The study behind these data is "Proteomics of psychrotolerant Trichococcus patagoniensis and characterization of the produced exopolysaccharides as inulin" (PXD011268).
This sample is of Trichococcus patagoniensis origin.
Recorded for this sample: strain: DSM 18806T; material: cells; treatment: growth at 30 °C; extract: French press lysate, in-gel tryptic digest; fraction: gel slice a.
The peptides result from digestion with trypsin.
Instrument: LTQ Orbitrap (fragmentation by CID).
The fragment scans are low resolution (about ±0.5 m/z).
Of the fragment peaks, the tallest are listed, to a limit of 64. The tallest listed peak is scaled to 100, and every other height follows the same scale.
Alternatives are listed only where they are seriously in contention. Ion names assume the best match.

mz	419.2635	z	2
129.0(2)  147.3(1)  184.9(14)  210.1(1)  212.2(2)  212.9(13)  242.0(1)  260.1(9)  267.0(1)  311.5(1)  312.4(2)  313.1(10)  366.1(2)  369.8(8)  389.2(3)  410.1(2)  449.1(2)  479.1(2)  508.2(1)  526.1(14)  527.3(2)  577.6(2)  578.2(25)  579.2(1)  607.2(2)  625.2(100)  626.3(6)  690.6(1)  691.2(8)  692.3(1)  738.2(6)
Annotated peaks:
m/z 260.1: y2+
m/z 389.2: y3+
m/z 526.1: y4+
m/z 625.2: y5+
m/z 313.1: y5++
m/z 738.2: y6+
m/z 369.8: y6++
m/z 212.9: b2+
m/z 449.1: b4+
m/z 578.2: b5+
m/z 691.2: b6+
m/z 129.0: y1-H2O+
m/z 184.9: a2+
m/z 527.3: y4+ iso1
m/z 579.2: b5+ iso1
m/z 626.3: y5+ iso1
m/z 692.3: b6+ iso1
Candidate peptides:
- VIVHEIK: almost certain
Modifications: none; Precursor error: +0.5 ppm; Matched intensity: 91%; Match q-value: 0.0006; Protein: Trigger factor (tig, A0A2T5ILQ5); Protein positions: 236-242